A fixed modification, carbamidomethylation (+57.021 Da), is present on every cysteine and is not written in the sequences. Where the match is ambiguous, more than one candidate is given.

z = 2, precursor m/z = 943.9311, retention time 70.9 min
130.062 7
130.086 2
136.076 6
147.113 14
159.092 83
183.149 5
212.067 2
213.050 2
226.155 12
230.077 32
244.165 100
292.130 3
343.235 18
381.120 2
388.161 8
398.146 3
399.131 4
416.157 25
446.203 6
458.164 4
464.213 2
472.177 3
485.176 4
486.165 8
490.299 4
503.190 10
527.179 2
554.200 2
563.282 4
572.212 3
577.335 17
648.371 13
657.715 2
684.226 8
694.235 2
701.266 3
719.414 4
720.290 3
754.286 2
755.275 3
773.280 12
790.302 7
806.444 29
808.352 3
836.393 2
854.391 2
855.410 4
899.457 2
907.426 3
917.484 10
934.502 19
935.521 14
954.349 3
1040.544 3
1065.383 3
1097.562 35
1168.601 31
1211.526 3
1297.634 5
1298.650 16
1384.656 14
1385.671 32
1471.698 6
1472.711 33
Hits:
1) DNWSSEAYQSAASFVPK 99%
Mods: none
Theoretical neutral mass: 1885.8483 Da
Precursor mass error: -0.3 ppm
Explained intensity: 73%
Cleavages seen: 15 of 16
Source protein: Methyltransferase domain-containing protein (SMACR_01627, A0A8S9A0M5)
Taxon: Sordaria macrospora
Neutral mass: 1885.848 Da
Residues the ladder does not order: D1-N2
Identified fragments:
130.062 7 none
130.086 2 y1-NH3
136.076 6 immonium Y
147.113 14 y1
159.092 83 immonium W
183.149 5 none
212.067 2 b2-H2O
213.050 2 b2-NH3
226.155 12 y2-H2O
230.077 32 b2
244.165 100 y2
292.130 3 int. YQ
343.235 18 y3
381.120 2 none
388.161 8 a3
398.146 3 b3-H2O
399.131 4 b3-NH3
416.157 25 b3
446.203 6 none
458.164 4 none
464.213 2 none
472.177 3 none
485.176 4 b4-H2O
486.165 8 b4-NH3
490.299 4 y4
503.190 10 b4
527.179 2 none
554.200 2 none
563.282 4 none
572.212 3 b5-H2O
577.335 17 y5
648.371 13 y6
657.715 2 none
684.226 8 none
694.235 2 none
701.266 3 none
719.414 4 y7
720.290 3 none
754.286 2 none
755.275 3 none
773.280 12 b7-NH3
790.302 7 b7
806.444 29 y8
808.352 3 none
836.393 2 none
854.391 2 none
855.410 4 none
899.457 2 none
907.426 3 none
917.484 10 y9-NH3
934.502 19 y9
935.521 14 none
954.349 3 none
1040.544 3 none
1065.383 3 none
1097.562 35 y10
1168.601 31 y11
1211.526 3 none
1297.634 5 y12
1298.650 16 none
1384.656 14 none
1385.671 32 none
1471.698 6 y14
1472.711 33 none

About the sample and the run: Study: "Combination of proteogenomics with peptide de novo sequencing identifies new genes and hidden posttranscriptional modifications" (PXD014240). Sample origin: Sordaria macrospora. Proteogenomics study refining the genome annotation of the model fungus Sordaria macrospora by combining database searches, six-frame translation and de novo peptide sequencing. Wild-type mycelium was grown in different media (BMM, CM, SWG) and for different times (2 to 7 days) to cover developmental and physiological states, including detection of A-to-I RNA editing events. Conditions of this sample: strain: R19027 (wild type); genotype: wild type; genome: PRJNA391581; material: mycelium; time: 7 days; medium: BMM liquid medium; method: trypsin digestion, pH 8. Enzyme used for proteolysis: trypsin.